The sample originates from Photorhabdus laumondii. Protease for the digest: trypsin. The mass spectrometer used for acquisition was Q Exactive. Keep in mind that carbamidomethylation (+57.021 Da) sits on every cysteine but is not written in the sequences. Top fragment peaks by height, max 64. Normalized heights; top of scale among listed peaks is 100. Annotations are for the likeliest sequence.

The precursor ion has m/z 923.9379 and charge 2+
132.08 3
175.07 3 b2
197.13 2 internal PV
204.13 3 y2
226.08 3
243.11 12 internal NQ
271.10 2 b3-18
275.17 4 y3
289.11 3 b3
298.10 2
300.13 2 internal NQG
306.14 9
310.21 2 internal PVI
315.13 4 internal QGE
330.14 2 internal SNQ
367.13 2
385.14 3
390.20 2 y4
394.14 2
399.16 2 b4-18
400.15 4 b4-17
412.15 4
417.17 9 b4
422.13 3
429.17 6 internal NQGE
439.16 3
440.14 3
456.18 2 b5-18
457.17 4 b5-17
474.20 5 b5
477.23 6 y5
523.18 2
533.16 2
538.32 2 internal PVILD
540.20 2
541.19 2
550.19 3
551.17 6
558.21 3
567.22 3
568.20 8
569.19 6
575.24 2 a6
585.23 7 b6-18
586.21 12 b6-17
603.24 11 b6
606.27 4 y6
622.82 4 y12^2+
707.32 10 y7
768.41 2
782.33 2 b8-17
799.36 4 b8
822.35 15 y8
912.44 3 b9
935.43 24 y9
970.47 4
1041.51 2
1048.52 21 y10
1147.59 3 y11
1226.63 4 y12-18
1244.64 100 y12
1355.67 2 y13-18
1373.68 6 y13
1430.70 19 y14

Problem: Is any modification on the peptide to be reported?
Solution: No reportable modification.

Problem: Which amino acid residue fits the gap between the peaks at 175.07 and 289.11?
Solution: Peak-to-peak difference 114.04; matches asparagine (N), residue mass 114.04.

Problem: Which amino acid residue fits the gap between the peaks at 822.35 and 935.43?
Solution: The peaks are 113.08 apart, matching leucine or isoleucine (L/I) with residue mass 113.08.

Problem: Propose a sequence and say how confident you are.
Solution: SSNQGEPVILDTESDAGK
Estimated probability: 99%

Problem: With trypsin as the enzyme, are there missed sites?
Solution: No.

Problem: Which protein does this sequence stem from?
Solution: Septum site-determining protein MinD (minD, A0A6L9JKR5), residues 220 to 237.

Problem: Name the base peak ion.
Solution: The peak at m/z 1244.64 is assigned to y12, which represents the last 12 residues (PVILDTESDAGK), charge 1+.

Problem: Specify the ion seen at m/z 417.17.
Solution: m/z 417.17 is assigned as b4, that is, the first 4 residues (SSNQ), charge 1+.